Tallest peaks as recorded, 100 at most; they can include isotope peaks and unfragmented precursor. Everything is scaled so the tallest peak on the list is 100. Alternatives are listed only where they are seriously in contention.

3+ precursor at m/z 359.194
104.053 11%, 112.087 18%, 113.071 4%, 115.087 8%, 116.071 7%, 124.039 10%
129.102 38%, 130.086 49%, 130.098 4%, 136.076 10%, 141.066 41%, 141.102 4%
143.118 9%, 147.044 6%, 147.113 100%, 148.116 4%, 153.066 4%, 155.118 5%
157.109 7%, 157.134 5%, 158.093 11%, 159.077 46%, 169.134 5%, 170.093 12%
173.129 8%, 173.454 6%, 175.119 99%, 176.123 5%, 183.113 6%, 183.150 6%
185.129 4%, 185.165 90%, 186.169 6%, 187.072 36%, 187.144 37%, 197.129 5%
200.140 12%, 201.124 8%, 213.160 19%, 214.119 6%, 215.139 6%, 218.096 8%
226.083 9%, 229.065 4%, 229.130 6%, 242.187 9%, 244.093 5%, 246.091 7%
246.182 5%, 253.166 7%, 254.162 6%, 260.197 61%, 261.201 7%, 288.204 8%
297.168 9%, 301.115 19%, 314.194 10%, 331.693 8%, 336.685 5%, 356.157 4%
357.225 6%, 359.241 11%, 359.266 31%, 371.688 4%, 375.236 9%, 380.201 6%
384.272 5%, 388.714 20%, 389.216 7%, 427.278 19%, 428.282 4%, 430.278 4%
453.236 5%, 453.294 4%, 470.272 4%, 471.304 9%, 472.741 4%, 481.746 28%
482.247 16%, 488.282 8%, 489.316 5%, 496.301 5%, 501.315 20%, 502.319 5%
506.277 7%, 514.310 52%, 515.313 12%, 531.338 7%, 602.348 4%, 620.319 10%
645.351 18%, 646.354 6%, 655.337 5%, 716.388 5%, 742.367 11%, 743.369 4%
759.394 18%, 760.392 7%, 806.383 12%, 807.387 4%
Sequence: IGENMSLRR
ID confidence: 99%
PTMs: none
Calculated mass: 1074.5604 Da
Intensity explained: 31%
Cleavages seen: 6 of 8
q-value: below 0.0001
Species: Fusobacterium nucleatum
Precursor neutral mass: 1074.560 Da
Order not shown by the fragments: S6-R8
Identified fragments: 175.119 = y1 | 514.310 = y4-NH3 | 481.746 = y8++ | 388.714 = y6++ | 427.278 = y3-NH3 | 301.115 = internal GEN | 112.087 = R-NH3 immonium | 645.351 = y5-NH3 | 759.394 = y6-NH3 | 482.247 = y8++ isotope | 515.313 = y4-NH3 isotope | 158.093 = y1-NH3 | 104.053 = M immonium | 314.194 = y2-NH3 | 143.118 = a2 | 331.693 = y5++ | 760.392 = y6-NH3 isotope | 531.338 = y4 | 157.109 = y1-H2O | 389.216 = y6++ isotope | 357.225 = internal SLR | 380.201 = y6-NH3++ | 646.354 = y5-NH3 isotope | 176.123 = y1 isotope | 453.236 = y7++ | 428.282 = y3-NH3 isotope | 472.741 = y8-H2O++

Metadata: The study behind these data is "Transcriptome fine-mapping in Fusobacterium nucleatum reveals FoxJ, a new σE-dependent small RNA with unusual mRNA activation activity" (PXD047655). The biological material was derived from Fusobacterium nucleatum subsp. nucleatum ATCC 23726. Digestion protease: trypsin. Fragmentation by HCD; spectra measured on Orbitrap Fusion.